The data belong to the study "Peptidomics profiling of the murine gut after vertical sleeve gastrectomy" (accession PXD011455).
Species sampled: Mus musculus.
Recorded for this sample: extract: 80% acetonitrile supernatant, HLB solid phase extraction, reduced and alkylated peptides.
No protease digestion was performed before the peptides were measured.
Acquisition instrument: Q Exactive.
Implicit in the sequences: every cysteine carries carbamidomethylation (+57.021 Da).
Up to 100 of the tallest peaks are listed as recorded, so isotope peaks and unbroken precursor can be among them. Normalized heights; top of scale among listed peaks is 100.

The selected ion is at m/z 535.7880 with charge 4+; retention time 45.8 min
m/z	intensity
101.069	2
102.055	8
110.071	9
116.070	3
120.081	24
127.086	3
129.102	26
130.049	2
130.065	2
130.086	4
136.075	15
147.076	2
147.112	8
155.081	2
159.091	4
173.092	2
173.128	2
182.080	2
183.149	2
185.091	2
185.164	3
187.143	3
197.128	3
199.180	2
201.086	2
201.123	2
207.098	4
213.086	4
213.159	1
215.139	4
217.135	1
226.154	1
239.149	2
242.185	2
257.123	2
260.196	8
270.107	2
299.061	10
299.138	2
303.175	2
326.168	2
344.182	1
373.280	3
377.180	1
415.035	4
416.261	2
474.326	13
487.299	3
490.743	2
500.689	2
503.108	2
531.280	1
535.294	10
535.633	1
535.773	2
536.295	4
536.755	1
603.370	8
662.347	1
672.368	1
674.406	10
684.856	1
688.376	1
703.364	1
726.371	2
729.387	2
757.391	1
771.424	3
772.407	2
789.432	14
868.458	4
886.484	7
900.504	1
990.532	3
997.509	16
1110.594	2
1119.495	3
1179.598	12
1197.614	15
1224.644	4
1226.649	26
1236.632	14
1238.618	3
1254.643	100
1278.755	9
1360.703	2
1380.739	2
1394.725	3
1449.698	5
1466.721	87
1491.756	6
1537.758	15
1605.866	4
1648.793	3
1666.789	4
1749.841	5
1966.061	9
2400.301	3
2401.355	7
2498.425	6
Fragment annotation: 102.055 -> immonium E; 110.071 -> immonium H; 120.081 -> b2-NH3++; 127.086 -> internal GP-CO; 129.102 -> y1-H2O; 130.086 -> y1-NH3; 147.112 -> y1; 155.081 -> internal GP; 159.091 -> immonium W; 173.092 -> internal AE-CO; 173.128 -> internal LS-CO; 185.091 -> internal PD-CO; 187.143 -> y3++; 197.128 -> internal TL-H2O; 201.086 -> internal AE; 201.123 -> internal LS; 213.086 -> internal PD; 215.139 -> internal TL; 239.149 -> b2-NH3; 242.185 -> y2-H2O; 260.196 -> y2; 270.107 -> internal GPD; 326.168 -> internal ETL-H2O; 344.182 -> internal ETL; 373.280 -> y3; 474.326 -> y4; 490.743 -> b7-NH3++; 531.280 -> parent-H2O++++; 603.370 -> y5; 674.406 -> y6; 771.424 -> y7-H2O; 772.407 -> y7-NH3; 789.432 -> y7; 886.484 -> y8; 997.509 -> b7; 1110.594 -> b8; 1197.614 -> b9; 1226.649 -> a10; 1236.632 -> b10-H2O; 1254.643 -> b10; 1449.698 -> b12-NH3; 1466.721 -> b12; 1537.758 -> b13; 1648.793 -> b14-H2O; 1666.789 -> b14; 1749.841 -> b15-H2O
Rank 1: VRWFHRDLSGPDAETLLK
P(correct): 0.99
Molecular formula: C97H150N28O27
Monoisotopic mass: 2139.1225 Da
Matched intensity: 72%
Bond coverage: 11 of 17
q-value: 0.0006
Protein match: Tyrosine-protein phosphatase non-receptor type 6 (Ptpn6, P29351)
Protein positions: 2-19
Species: Mus musculus
Measured neutral mass: 2139.123 Da
Stretches of unproven order: V1-D7